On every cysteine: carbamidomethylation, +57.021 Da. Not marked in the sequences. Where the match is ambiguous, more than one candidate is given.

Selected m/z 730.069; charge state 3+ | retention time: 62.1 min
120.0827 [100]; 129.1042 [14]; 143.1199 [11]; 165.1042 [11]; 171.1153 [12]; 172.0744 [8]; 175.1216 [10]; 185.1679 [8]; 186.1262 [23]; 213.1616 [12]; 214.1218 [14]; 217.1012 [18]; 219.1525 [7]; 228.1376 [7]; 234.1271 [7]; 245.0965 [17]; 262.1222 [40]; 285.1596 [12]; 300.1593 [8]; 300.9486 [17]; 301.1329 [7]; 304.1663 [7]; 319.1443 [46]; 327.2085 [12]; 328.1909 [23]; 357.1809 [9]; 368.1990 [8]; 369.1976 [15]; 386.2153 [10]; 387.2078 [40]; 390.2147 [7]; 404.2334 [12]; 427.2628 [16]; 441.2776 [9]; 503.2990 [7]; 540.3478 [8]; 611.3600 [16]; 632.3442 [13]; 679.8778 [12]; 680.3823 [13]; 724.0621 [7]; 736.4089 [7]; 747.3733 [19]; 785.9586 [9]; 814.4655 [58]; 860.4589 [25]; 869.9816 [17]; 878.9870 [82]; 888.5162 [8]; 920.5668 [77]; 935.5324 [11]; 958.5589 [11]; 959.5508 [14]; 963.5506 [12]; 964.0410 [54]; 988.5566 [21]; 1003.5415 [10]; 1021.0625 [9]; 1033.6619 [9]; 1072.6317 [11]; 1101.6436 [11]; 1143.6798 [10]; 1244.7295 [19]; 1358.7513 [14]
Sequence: FNGIEGLVEQLKLDEINTR (very high, 99%)
Mods: none; Cleavages seen: 15 of 18; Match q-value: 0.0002; Observed mass: 2187.185 Da; Residues whose order the peaks leave open: L7-V8, E9-Q10, N17-T18
Annotation: 120.0827 -> F immonium, 143.1199 -> int. GI-CO, 171.1153 -> int. GI, 172.0744 -> int. NG, 175.1216 -> y1, 185.1679 -> int. LV-CO, 213.1616 -> int. LV, 228.1376 -> int. IN, 234.1271 -> a2, 245.0965 -> b2-NH3, 262.1222 -> b2, 285.1596 -> int. NGI, 300.1593 -> int. GIE, 301.1329 -> b3-H2O, 319.1443 -> b3, 357.1809 -> int. VEQ, 390.2147 -> y3, 503.2990 -> y4, 632.3442 -> y5, 679.8778 -> y11²⁺, 680.3823 -> y11²⁺ M+1, 724.0621 -> precursor-H2O³⁺, 747.3733 -> y6, 785.9586 -> y13²⁺, 814.4655 -> y14²⁺, 860.4589 -> y7, 869.9816 -> y15-H2O²⁺, 878.9870 -> y15²⁺, 935.5324 -> y16²⁺, 964.0410 -> y17²⁺, 988.5566 -> y8, 1021.0625 -> y18²⁺, 1101.6436 -> y9, 1358.7513 -> y11

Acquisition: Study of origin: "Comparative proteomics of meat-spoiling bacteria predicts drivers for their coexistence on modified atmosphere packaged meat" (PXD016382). Sample details: material: bacterial cells; medium: meat simulation medium; time: exponential growth phase. Digestion enzyme: trypsin. Acquisition details: instrument Q Exactive HF-X, fragmentation HCD.